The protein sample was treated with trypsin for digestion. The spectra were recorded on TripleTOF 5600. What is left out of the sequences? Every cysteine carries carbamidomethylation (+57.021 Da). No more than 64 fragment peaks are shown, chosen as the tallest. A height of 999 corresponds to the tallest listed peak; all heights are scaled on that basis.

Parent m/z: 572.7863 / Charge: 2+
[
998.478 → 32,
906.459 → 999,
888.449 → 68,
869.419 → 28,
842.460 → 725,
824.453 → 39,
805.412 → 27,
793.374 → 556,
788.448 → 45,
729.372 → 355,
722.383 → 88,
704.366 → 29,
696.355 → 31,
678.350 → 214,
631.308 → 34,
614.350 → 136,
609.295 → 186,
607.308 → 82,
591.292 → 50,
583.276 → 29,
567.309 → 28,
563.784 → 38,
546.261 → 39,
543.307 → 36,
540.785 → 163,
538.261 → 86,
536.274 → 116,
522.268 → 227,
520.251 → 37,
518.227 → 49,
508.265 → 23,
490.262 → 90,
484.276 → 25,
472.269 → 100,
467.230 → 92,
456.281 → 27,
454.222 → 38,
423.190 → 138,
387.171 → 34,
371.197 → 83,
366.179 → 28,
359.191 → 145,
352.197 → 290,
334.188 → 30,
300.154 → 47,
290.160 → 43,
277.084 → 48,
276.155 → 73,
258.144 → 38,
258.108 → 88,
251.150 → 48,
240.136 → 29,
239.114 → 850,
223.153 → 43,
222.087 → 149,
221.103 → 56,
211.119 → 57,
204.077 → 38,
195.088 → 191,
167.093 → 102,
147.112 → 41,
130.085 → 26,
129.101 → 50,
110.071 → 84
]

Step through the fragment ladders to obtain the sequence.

A precursor at m/z 572.7863 with charge 2+ means a neutral mass of 1143.558 Da.

y ions, from the C-terminus, starting at water plus a proton (19.018):
y1 147.112: +128.094 = K
y2 276.155: +129.043 = E
y3 423.190: +147.035 = M(+15.99)
y4 536.274: +113.084 = L/I
y5 607.308: +71.034 = A
y6 678.350: +71.042 = A
y7 793.374: +115.024 = D
y8 906.459: +113.085 = L/I
Step from the last y ion to MH+: 238.11 = a gap, perhaps H + T

The b ions, taken from the N-terminus, build up from a proton (1.007):
b2 239.114: +238.107 = a gap, perhaps H + T
b3 352.197: +113.083 = L/I
b4 467.230: +115.033 = D
b5 538.261: +71.031 = A
b6 609.295: +71.034 = A
b7 722.383: +113.088 = L/I
b8 869.419: +147.036 = M(+15.99)
(MH+ - H2O) less the final b ion: 257.14 = a gap, perhaps A + W, or E + K, or R + T

What the steps support is (238.107 Da)LDAALM[Oxidation]EK; they leave the rest open. Mass does not tell L from I, so L stands for either.

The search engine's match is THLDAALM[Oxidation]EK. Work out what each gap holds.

The gap of 238.107 is TH, calculated 238.107.
Its calculated mass is 1143.559 Da, and the precursor gives 1143.558.

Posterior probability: 99%
Fragment annotation:
mz,ion
147.112,y1
276.155,y2
423.190,y3
536.274,y4
607.308,y5
678.350,y6
793.374,y7
906.459,y8
522.268,y9^2
239.114,b2
352.197,b3
467.230,b4
538.261,b5
609.295,b6
722.383,b7
869.419,b8
129.101,y1-H2O
130.085,y1-NH3
258.144,y2-H2O
359.191,y3-CH4SO
614.350,y6-CH4SO
729.372,y7-CH4SO
842.460,y8-CH4SO
888.449,y8-H2O
490.262,y9-CH4SO^2
221.103,b2-H2O
334.188,b3-H2O
520.251,b5-H2O
591.292,b6-H2O
704.366,b7-H2O
211.119,a2
540.785,prec-CH4SO^2
563.784,prec-H2O^2
223.153,internal HL-CO
251.150,internal HL
258.108,internal DAA
277.084,internal M[Oxidation]E
300.154,internal LDA
366.179,internal HLD
110.071,immonium H